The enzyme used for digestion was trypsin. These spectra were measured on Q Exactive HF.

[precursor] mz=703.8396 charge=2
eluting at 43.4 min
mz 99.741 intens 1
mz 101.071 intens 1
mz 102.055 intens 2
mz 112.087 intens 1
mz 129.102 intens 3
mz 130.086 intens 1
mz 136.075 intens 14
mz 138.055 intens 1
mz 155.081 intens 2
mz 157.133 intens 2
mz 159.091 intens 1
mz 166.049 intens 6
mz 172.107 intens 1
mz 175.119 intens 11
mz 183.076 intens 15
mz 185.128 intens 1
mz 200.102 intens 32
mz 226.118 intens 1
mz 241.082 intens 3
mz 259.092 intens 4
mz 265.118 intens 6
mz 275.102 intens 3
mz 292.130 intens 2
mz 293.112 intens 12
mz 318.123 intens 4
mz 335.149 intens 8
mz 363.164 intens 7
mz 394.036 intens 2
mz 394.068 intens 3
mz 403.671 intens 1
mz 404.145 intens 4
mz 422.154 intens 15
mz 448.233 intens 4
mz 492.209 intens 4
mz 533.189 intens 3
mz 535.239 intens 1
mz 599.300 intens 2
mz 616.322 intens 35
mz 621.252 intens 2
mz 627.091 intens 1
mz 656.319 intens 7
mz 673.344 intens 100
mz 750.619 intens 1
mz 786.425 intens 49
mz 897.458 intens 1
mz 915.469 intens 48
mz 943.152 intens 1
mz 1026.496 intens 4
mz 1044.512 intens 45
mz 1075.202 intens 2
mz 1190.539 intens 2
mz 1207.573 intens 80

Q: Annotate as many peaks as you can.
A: Imm-Q = 101.071, Imm-E = 102.055, Imm-R-NH3 = 112.087, Imm-Y = 136.075, internal GP = 155.081, internal AI-CO = 157.133, a2 = 172.107, y1 = 175.119, b2-NH3 = 183.076, internal AI = 185.128, b2 = 200.102, internal GPA = 226.118, internal EE-H2O = 241.082, internal EE = 259.092, internal YE-CO = 265.118, internal YE-H2O = 275.102, internal QY = 292.130, internal YE = 293.112, y2-NH3 = 318.123, y2 = 335.149, b3 = 363.164, internal YEE-H2O = 404.145, internal YEE = 422.154, y3 = 448.233, b4 = 492.209, internal YEEI = 535.239, y5-NH3 = 599.300, y5 = 616.322, b5 = 621.252, y6-NH3 = 656.319, y6 = 673.344, y7 = 786.425, y8-H2O = 897.458, y8 = 915.469, y9-H2O = 1026.496, y9 = 1044.512, y10-NH3 = 1190.539, y10 = 1207.573

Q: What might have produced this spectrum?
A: AQYEEIGPAIC(+57.02)R
Probability: 99%

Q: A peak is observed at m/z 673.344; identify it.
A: The identity of the m/z 673.344 peak is y6: the last 6 residues (GPAICR), charge 1+.

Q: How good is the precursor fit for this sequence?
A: The m/z should be 703.8403 in theory, so the error is -1.0 ppm.

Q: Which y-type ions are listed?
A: y1, y2, y3, y5, y6, y7, y8, y9 and y10.